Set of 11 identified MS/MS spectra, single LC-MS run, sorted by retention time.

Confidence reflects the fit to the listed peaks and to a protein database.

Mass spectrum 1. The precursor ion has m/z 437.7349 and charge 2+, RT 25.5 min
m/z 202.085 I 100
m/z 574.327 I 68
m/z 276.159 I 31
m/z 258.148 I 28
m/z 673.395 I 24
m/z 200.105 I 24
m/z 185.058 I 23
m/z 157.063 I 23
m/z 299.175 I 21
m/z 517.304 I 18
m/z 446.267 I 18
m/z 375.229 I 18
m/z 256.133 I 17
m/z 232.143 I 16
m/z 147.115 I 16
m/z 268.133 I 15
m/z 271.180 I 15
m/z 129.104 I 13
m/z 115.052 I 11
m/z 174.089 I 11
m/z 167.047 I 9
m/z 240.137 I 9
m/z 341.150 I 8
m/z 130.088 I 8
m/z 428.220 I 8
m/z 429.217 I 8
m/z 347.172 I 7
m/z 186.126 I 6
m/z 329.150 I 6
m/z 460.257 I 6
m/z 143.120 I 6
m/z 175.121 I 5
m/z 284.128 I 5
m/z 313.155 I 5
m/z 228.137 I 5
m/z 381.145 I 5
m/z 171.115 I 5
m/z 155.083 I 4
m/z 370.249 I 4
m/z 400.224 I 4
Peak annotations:
- y1 +K, 147.115
- y2 +E, 276.159
- y3 +V, 375.229
- y4 +A, 446.267
- y5 +A, 517.304
- y6 +G, 574.327
- y7 +V, 673.395
- b2 +SN, 202.085
- b5 +VGA, 429.217
- y1-H2O, 129.104
- y1-NH3, 130.088
- y2-H2O, 258.148
- b2-NH3, 185.058
- b3-NH3, 284.128
- b4-NH3, 341.150
- a2, 174.089
- AV-CO internal, 143.120
- AV internal, 171.115
- GAA internal, 200.105
- VGA internal, 228.137
- VGAA internal, 299.175
Leading candidate: SNVGAAVEK 0.99
Chemical formula: C36H63N11O14
Calculated monoisotopic mass: 873.4556 Da

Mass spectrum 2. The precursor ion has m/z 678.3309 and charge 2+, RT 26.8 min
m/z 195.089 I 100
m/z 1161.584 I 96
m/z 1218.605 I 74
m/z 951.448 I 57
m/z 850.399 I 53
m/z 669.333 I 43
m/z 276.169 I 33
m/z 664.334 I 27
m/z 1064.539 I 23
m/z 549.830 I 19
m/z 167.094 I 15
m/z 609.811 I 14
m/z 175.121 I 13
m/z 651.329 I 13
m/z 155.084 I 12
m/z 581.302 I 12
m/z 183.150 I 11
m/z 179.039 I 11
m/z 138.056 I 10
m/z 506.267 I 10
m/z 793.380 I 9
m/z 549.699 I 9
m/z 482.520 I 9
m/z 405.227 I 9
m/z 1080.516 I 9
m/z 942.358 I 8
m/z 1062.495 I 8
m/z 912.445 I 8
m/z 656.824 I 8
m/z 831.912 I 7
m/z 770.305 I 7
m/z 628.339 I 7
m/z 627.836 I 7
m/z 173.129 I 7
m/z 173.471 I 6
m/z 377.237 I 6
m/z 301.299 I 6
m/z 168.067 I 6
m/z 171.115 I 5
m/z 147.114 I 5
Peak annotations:
- y1 +R, 175.121
- y2 +T, 276.169
- y6, 664.334
- y7 +E, 793.380
- y10 +LTG, 1064.539
- y11 +P, 1161.584
- y11++, 581.302
- y12 +G, 1218.605
- y12++, 609.811
- b2 +HG, 195.089
- b4 +PL, 405.227
- b5 +T, 506.267
- b9, 850.399
- b10 +T, 951.448
- b11 +E, 1080.516
- b11-H2O, 1062.495
- a2, 167.094
- prec-H2O++, 669.333
- GP internal, 155.084
Leading candidate: HGPLTGEGTTETR 0.99
Chemical formula: C55H90N18O22
Calculated monoisotopic mass: 1354.6477 Da

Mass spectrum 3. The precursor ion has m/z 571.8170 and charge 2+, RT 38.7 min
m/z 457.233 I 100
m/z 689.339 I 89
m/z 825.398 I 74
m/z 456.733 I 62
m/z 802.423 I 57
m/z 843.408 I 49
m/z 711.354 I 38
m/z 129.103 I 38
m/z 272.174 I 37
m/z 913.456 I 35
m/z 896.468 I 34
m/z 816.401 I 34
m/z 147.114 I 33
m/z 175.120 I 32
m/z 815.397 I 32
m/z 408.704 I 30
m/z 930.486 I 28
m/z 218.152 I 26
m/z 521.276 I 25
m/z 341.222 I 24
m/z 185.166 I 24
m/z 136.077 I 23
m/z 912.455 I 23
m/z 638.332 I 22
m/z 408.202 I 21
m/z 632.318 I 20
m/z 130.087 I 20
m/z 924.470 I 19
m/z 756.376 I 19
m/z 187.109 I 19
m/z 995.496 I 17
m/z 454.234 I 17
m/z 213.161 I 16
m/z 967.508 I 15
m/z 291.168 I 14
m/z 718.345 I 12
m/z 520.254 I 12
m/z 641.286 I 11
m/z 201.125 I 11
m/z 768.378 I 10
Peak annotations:
- y1 +R, 175.120
- y6, 632.318
- y7 +G, 689.339
- y8 +I, 802.423
- y9 +Q, 930.486
- b2 +LV, 213.161
- b3 +Q, 341.222
- y9-NH3, 913.456
- y9-NH3++, 457.233
- a2, 185.166
Leading candidate: LVQIGGSNAQR 0.99
Chemical formula: C47H83N17O16
Calculated monoisotopic mass: 1141.6204 Da

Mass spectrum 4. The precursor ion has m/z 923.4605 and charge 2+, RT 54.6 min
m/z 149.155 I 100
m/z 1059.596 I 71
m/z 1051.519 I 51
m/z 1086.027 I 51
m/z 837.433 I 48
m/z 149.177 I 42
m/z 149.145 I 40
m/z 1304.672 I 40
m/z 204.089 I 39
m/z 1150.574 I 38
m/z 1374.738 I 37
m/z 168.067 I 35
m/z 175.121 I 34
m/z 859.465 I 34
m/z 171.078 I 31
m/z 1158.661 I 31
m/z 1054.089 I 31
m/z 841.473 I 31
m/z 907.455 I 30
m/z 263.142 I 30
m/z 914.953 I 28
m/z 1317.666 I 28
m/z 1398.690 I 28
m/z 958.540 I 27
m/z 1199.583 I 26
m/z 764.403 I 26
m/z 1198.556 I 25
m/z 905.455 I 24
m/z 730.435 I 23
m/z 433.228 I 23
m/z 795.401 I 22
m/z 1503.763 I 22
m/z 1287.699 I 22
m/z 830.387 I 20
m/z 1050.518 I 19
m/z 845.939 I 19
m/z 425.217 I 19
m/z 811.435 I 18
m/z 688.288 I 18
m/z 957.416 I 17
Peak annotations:
- y7, 730.435
- y8 +E, 859.465
- y9 +V, 958.540
- y10 +T, 1059.596
- y11 +V, 1158.661
- y12 +E, 1287.699
- y13 +S, 1374.738
- y14 +E, 1503.763
- b7, 688.288
- y8-H2O, 841.473
- prec-NH3++, 914.953
Leading candidate: VGGEESEVTVEGLEAGRK 0.90
Chemical formula: C76H128N22O31
Calculated monoisotopic mass: 1844.9116 Da

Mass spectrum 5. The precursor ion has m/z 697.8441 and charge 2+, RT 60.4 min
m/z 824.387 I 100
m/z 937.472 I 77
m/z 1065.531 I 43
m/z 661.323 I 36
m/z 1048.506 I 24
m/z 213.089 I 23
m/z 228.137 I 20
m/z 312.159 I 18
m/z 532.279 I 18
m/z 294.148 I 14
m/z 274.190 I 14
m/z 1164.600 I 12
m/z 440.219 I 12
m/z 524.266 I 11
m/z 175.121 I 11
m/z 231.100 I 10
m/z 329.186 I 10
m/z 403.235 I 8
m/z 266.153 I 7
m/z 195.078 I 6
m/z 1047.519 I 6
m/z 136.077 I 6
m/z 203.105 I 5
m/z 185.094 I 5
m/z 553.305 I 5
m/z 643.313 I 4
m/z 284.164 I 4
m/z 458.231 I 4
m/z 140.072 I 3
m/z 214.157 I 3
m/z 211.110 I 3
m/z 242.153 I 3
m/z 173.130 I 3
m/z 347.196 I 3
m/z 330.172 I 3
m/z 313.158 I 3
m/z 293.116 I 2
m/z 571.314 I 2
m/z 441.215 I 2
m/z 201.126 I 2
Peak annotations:
- y1 +R, 175.121
- y2 +V, 274.190
- y3 +E, 403.235
- y4 +E, 532.279
- y5 +E, 661.323
- y6 +Y, 824.387
- y7 +L, 937.472
- y8 +Q, 1065.531
- y9 +V, 1164.600
- b2 +ET, 231.100
- b3 +V, 330.172
- b4 +Q, 458.231
- b5 +L, 571.314
- y5-H2O, 643.313
- y8-H2O, 1047.519
- y8-NH3, 1048.506
- y8-H2O++, 524.266
- b2-H2O, 213.089
- b3-H2O, 312.159
- b4-H2O, 440.219
- b5-H2O, 553.305
- a2, 203.105
- TV-CO internal, 173.130
- TV internal, 201.126
- QL-CO internal, 214.157
- VQ internal, 228.137
- QL internal, 242.153
- YE internal, 293.116
- TVQ internal, 329.186
- Y immonium, 136.077
Leading candidate: ETVQLYEEEVR 0.99
Chemical formula: C60H95N15O23
Calculated monoisotopic mass: 1393.6725 Da

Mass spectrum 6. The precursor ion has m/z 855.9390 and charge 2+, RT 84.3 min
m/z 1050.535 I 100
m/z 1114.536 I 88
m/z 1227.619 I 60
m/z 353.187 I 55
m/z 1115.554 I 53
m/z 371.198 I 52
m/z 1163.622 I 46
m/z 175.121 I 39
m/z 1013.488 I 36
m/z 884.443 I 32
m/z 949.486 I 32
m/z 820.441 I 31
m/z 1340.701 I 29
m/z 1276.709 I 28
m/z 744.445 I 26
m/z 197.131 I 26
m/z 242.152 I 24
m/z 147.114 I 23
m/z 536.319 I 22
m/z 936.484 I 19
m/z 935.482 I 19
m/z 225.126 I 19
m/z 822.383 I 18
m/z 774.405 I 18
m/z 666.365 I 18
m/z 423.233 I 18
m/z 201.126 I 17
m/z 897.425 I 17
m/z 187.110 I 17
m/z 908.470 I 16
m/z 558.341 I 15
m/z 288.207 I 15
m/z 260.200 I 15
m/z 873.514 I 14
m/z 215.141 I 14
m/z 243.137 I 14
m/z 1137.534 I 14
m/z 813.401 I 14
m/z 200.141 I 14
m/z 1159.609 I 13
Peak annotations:
- y1 +R, 175.121
- y2 +L, 288.207
- y5 +YTN, 666.365
- y6 +M[+15.9949], 813.401
- y7 +A, 884.443
- y8 +E, 1013.488
- y9 +T, 1114.536
- y10 +L, 1227.619
- y11 +L, 1340.701
- b2 +EL, 243.137
- b3 +Q, 371.198
- y7-CH4SO, 820.441
- y8-CH4SO, 949.486
- y9-CH4SO, 1050.535
- y10-CH4SO, 1163.622
- y11-CH4SO, 1276.709
- b2-H2O, 225.126
- b3-H2O, 353.187
- a2, 215.141
- LQ internal, 242.152
Leading candidate: ELQLLTEAM[+15.9949]YTNLR 0.99
Chemical formula: C74H123N19O25S
Calculated monoisotopic mass: 1709.8658 Da

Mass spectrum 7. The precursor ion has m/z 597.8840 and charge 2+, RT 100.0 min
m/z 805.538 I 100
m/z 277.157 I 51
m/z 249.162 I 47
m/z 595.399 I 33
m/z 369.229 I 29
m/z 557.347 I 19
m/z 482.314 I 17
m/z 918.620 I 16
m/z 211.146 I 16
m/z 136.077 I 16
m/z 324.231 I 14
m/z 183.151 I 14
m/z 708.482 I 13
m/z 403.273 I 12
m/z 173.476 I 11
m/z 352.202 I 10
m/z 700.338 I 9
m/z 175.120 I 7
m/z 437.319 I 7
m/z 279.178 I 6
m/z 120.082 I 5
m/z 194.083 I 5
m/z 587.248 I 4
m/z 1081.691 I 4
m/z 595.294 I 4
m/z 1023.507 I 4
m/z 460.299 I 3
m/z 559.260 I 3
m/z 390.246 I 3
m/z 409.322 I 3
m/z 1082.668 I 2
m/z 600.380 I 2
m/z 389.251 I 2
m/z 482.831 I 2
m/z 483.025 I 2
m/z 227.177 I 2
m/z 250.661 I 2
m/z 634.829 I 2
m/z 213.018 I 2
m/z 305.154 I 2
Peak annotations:
- y1 +R, 175.120
- y3 +PP, 369.229
- y4 +L, 482.314
- y5 +L, 595.399
- y6 +L, 708.482
- y7 +P, 805.538
- y7++, 403.273
- y8 +L, 918.620
- y9 +Y, 1081.691
- b2 +IY, 277.157
- b3 +L, 390.246
- b5 +PL, 600.380
- y3-NH3, 352.202
- a2, 249.162
- LP-CO internal, 183.151
- LP internal, 211.146
- LL internal, 227.177
- LPL internal, 324.231
- LPLL internal, 437.319
- Y immonium, 136.077
Leading candidate: IYLPLLLPPR 0.99
Chemical formula: C60H99N13O12
Calculated monoisotopic mass: 1193.7536 Da

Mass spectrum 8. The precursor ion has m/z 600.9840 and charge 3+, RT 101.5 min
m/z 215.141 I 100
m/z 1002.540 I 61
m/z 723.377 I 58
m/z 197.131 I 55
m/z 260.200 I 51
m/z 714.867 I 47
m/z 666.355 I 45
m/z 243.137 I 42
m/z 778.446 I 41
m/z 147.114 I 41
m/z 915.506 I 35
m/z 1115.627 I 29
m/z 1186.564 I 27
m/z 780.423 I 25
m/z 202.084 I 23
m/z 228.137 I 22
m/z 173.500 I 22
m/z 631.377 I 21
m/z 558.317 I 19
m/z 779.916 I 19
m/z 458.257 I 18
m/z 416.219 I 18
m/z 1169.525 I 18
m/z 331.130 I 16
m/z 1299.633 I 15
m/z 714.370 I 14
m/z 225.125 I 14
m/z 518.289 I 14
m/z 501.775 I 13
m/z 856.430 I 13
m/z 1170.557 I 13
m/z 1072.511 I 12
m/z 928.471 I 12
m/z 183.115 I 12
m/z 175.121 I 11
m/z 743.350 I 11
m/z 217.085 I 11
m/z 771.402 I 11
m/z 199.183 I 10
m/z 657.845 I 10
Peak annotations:
- y1 +K, 147.114
- y2 +I, 260.200
- y4 +EE, 518.289
- y5 +L, 631.377
- y6 +F, 778.446
- y7 +H, 915.506
- y7++, 458.257
- y8 +S, 1002.540
- y8++, 501.775
- y9 +L, 1115.627
- y9++, 558.317
- y11++ +SE, 666.355
- y12++ +N, 723.377
- y13++ +I, 779.916
- b2 +EL, 243.137
- y11-NH3++, 657.845
- y12-H2O++, 714.370
- y12-NH3++, 714.867
- y13-NH3++, 771.402
- b2-H2O, 225.125
- a2, 215.141
- NS internal, 202.084
- SE internal, 217.085
- IN internal, 228.137
- NSE internal, 331.130
- y13++ iso1, 780.423
Leading candidate: ELINSELSHFLEEIK 0.99
Chemical formula: C81H129N19O27
Calculated monoisotopic mass: 1799.9305 Da

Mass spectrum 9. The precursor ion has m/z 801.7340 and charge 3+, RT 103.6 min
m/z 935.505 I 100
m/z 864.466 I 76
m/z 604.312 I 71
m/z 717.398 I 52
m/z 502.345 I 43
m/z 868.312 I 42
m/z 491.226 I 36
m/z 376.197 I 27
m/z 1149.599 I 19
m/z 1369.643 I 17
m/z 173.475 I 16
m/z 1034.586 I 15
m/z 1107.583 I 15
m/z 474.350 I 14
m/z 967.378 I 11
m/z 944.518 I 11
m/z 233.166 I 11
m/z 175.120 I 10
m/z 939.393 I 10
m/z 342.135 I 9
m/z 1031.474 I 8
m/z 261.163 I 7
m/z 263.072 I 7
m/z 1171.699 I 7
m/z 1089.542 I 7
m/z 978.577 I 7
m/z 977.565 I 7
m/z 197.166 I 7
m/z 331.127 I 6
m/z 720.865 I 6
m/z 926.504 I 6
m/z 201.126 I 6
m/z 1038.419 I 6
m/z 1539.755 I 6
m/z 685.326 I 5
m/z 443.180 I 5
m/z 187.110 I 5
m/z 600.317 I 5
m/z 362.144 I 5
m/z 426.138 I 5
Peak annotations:
- y1 +R, 175.120
- y3 +NS, 376.197
- y4 +D, 491.226
- y5 +L, 604.312
- y6 +L, 717.398
- y7 +F, 864.466
- y8 +A, 935.505
- y10 +DV, 1149.599
- b4, 502.345
- b8, 944.518
- b9 +Y, 1107.583
- b11 +M[+15.9949]D, 1369.643
- b11++, 685.326
- b13 +VA, 1539.755
- b8-H2O, 926.504
- a4, 474.350
- IF-CO internal, 233.166
- IF internal, 261.163
- M[+15.9949]D internal, 263.072
- PED internal, 342.135
- M[+15.9949]DV internal, 362.144
- YM[+15.9949]D internal, 426.138
- PEDT internal, 443.180
Leading candidate: KIFLPEDTYM[+15.9949]DVAFLLDNSR 0.99
Chemical formula: C109H167N25O34S
Calculated monoisotopic mass: 2402.1828 Da

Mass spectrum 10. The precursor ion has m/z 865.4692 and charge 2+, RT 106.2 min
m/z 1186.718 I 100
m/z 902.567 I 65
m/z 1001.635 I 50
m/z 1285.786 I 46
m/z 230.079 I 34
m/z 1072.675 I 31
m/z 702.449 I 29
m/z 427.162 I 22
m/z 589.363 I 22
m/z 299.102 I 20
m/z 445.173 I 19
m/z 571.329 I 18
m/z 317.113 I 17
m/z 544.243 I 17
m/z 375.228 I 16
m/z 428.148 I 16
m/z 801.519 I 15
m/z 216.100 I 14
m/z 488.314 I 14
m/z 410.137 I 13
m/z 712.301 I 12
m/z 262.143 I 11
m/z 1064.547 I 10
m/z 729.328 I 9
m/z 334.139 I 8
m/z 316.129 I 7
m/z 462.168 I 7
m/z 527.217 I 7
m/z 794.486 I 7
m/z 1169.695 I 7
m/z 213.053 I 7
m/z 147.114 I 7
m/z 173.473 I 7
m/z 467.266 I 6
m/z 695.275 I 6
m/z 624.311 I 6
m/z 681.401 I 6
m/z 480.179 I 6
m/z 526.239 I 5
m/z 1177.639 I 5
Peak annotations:
- y1 +K, 147.114
- y2 +D, 262.143
- y3 +L, 375.228
- y4 +L, 488.314
- y5 +T, 589.363
- y6 +L, 702.449
- y7 +V, 801.519
- y8 +T, 902.567
- y9 +V, 1001.635
- y10 +A, 1072.675
- y11 +N, 1186.718
- y12 +V, 1285.786
- b2 +DN, 230.079
- b3 +S, 317.113
- b4 +Q, 445.173
- b5 +V, 544.243
- b7 +NA, 729.328
- y11-NH3, 1169.695
- b2-NH3, 213.053
- b3-H2O, 299.102
- b4-H2O, 427.162
- b4-NH3, 428.148
- b5-NH3, 527.217
- b7-NH3, 712.301
- SQ internal, 216.100
Leading candidate: DNSQVNAVTVLTLLDK 0.99
Chemical formula: C74H128N20O27
Calculated monoisotopic mass: 1728.9258 Da

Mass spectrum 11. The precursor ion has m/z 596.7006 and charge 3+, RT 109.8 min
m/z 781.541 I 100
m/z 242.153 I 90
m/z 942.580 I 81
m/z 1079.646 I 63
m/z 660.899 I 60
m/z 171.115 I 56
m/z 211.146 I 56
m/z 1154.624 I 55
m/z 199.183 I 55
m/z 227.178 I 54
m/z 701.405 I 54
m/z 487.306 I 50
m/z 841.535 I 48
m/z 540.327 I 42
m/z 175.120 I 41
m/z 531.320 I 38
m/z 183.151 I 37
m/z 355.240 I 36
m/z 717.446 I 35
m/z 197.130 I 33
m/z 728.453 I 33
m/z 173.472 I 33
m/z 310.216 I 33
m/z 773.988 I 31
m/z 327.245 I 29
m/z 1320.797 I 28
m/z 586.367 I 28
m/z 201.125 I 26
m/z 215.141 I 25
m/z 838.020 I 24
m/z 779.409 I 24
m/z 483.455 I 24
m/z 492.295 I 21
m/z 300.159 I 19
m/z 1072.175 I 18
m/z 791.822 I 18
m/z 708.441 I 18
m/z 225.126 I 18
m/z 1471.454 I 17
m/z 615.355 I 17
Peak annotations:
- y1 +R, 175.120
- y4 +QAL, 487.306
- y5 +Q, 615.355
- y6 +L, 728.453
- y7 +L, 841.535
- y8 +T, 942.580
- y9 +H, 1079.646
- y9++, 540.327
- y12 +AGI, 1320.797
- y12++, 660.899
- y13++ +I, 717.446
- y14++ +L, 773.988
- y16++ +GA, 838.020
- b2 +LG, 171.115
- b3 +A, 242.153
- b4 +L, 355.240
- y9-H2O++, 531.320
- y13-H2O++, 708.441
- a4, 327.245
- TL-H2O internal, 197.130
- LI-CO internal, 199.183
- TL internal, 215.141
- LI internal, 227.178
Leading candidate: LGALIAGIHTLLQQALR 0.99
Chemical formula: C81H142N24O21
Calculated monoisotopic mass: 1787.0781 Da

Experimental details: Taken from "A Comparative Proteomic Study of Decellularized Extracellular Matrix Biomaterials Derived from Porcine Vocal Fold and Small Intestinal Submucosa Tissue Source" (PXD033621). Sample species: Sus scrofa. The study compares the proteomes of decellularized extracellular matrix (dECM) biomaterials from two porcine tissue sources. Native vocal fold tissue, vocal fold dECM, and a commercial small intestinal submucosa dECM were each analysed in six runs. Digestion enzyme: trypsin. Spectrometer: Orbitrap Fusion.